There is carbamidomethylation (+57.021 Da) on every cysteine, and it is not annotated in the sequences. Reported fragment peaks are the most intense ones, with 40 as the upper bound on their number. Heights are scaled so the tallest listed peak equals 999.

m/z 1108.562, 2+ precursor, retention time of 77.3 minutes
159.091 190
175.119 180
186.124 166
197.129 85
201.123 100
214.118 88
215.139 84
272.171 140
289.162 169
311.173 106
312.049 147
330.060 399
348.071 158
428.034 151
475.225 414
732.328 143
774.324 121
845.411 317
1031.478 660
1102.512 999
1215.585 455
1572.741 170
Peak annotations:
y1	175.119
y2	289.162
y4	475.225
y6	732.328
y7	845.411
y9	1031.478
y10	1102.512
y11	1215.585
y14	1572.741
internal-TL-H2O	197.129
internal-SL	201.123
internal-TL	215.139
Sequence: TTLGASLEDLLAGELQEGENR - highly likely, 90%
PTMs: none | Formula: C92H154N26O37 | Cleavages seen: 9 of 20 | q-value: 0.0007 | Source protein: Na(+)-translocating NADH-quinone reductase subunit A (nqrA, A6T521) | Position in protein: 278-298 | Observed mass: 2215.109 Da

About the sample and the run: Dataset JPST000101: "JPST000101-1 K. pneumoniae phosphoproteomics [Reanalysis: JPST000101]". This one is from Klebsiella pneumoniae. Recorded for this sample: extract: phosphopeptide enrichment. Peptides were generated by digestion with trypsin. Instrument: TripleTOF 5600.